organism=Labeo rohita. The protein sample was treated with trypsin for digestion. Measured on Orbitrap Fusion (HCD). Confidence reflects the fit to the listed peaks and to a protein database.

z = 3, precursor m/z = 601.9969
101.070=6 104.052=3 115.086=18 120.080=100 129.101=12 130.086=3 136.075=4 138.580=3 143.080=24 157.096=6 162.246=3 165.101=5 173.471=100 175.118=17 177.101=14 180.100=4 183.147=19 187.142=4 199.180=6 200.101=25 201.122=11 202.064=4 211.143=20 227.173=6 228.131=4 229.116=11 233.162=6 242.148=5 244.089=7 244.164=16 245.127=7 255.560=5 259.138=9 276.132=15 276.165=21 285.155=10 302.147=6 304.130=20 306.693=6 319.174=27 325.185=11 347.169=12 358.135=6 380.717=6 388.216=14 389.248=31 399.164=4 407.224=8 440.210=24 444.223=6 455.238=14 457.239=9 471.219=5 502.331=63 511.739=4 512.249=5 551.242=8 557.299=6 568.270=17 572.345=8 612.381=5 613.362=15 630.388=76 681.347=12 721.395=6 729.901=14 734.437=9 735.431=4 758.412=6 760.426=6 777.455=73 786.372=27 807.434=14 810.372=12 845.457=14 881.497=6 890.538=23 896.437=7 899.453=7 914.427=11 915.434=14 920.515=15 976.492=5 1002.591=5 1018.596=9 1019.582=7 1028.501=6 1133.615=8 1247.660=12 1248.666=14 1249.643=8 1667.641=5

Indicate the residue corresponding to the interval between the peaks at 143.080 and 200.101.
Gap 57.021: glycine (G), residue mass 57.021.

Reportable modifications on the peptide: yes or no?
Nope.

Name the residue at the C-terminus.
Arginine, R.

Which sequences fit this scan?
AAGFPLNDQLFQLITR - high

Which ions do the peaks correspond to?
m/z 101.070: immonium Q
m/z 115.086: a2
m/z 120.080: immonium F
m/z 143.080: b2
m/z 175.118: y1
m/z 183.147: internal-PL-CO
m/z 199.180: internal-LI-CO
m/z 200.101: b3
m/z 211.143: internal-PL
m/z 227.173: internal-LI
m/z 228.131: internal-LN
m/z 242.148: internal-QL
m/z 244.089: internal-DQ
m/z 245.127: internal-FP
m/z 259.138: y2-NH3
m/z 276.132: internal-FQ
m/z 276.165: y2
m/z 302.147: internal-GFP
m/z 306.693: y5-H2O++
m/z 319.174: a4
m/z 325.185: internal-PLN
m/z 347.169: b4
m/z 358.135: internal-NDQ
m/z 380.717: y6-NH3++
m/z 389.248: y3
m/z 440.210: internal-PLND
m/z 444.223: b5
m/z 471.219: internal-LNDQ
m/z 502.331: y4
m/z 557.299: b6
m/z 568.270: internal-PLNDQ
m/z 612.381: y5-H2O
m/z 613.362: y5-NH3
m/z 630.388: y5
m/z 681.347: internal-PLNDQL
m/z 760.426: y6-NH3
m/z 777.455: y6
m/z 786.372: b8
m/z 890.538: y7
m/z 914.427: b9
m/z 1018.596: y8
m/z 1133.615: y9
m/z 1247.660: y10
m/z 1248.666: y10 iso1

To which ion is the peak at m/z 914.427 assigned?
m/z 914.427 is labelled b9, which refers to the first 9 residues (AAGFPLNDQ), charge 1+.

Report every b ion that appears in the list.
b2, b3, b4, b5, b6, b8 and b9.

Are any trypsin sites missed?
Missed cleavages: none.

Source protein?
Synaptosomal-associated protein (ROHU_011900, A0A498LHL4), residues 146 to 161.